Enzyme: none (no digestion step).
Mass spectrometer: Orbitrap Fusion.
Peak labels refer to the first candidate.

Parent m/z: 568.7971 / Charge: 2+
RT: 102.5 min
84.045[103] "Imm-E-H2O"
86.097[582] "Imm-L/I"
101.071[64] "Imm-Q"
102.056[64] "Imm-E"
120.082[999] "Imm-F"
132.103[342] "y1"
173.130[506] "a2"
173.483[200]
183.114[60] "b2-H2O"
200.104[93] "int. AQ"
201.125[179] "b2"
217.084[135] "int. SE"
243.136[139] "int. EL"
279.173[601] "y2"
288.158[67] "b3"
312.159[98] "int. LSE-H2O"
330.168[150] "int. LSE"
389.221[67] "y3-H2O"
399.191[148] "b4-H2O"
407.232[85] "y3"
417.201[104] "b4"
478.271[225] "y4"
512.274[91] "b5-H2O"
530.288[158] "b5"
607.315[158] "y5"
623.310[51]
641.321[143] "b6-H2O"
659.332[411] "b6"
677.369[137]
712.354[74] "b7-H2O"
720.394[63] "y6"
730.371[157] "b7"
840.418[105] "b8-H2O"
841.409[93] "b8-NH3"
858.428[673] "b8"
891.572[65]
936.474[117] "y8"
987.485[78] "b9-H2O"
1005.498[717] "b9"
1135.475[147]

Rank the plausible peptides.
SLSELEAQFL (prob. 99%)

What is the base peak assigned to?
The ion Imm-F gives the peak at m/z 120.082; it corresponds to the immonium ion of phenylalanine.

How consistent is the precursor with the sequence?
Theory gives m/z 568.7953; the error is then +3.1 ppm.